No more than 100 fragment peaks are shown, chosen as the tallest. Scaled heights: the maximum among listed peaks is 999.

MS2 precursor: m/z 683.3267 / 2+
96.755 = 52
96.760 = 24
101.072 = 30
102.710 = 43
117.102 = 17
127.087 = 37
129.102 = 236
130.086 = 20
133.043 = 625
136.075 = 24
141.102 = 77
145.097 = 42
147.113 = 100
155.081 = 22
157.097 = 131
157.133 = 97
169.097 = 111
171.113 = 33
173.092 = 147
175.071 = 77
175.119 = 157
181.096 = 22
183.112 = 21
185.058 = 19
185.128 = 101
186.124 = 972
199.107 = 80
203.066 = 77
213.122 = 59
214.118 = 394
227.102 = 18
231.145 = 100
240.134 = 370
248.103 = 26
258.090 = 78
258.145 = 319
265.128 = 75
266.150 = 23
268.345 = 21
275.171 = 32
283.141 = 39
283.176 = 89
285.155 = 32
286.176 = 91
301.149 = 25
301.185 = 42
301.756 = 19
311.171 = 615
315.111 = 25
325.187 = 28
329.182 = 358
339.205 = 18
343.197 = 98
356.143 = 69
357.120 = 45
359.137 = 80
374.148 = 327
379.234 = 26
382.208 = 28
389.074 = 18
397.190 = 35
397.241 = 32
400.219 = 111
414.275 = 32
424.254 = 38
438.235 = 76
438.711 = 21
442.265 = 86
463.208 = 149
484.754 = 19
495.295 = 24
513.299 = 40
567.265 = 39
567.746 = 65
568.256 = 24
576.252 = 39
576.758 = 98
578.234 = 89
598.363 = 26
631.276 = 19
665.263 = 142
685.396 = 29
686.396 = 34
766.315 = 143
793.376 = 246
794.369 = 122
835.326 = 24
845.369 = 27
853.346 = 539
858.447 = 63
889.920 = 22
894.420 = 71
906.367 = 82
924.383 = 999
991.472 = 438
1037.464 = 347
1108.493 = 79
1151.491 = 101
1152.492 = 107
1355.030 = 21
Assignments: 175.119: y1 | 463.208: y3 | 578.234: y4 | 665.263: y5 | 766.315: y6 | 853.346: y7 | 924.383: y8 | 1037.464: y9 | 157.097: b2 | 258.145: b3 | 329.182: b4 | 442.265: b5 | 513.299: b6 | 906.367: y8-H2O | 240.134: b3-H2O | 311.171: b4-H2O | 424.254: b5-H2O | 495.295: b6-H2O | 129.102: a2 | 301.185: a4 | 145.097: internal TA-CO | 155.081: internal TA-H2O | 157.133: internal AI-CO | 173.092: internal TA | 175.071: internal SD-CO | 185.128: internal AI | 203.066: internal SD | 286.176: internal TAI | 343.197: internal AIAS | 101.072: immonium Q | 133.043: immonium C(cam)
Best candidate: GVTAIASTSDC[+57.0215]QR [confident, 99%]
Mods: carbamidomethylation on C11 | Formula: C53H92N18O22S | Calculated mass: 1364.6354 Da | Matched intensity: 54% | Source protein: Cilia- and flagella-associated protein 52 (TRIADDRAFT_53754, B3RQ27) | Residues: 421-433 | Residues the ladder does not order: G1-V2, C11-Q12

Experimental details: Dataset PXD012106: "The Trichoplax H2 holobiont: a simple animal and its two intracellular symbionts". Taxonomy: Trichoplax sp. H2. Enzyme used for proteolysis: trypsin. The peptide ions were fragmented by HCD; the mass spectrometer was Q Exactive.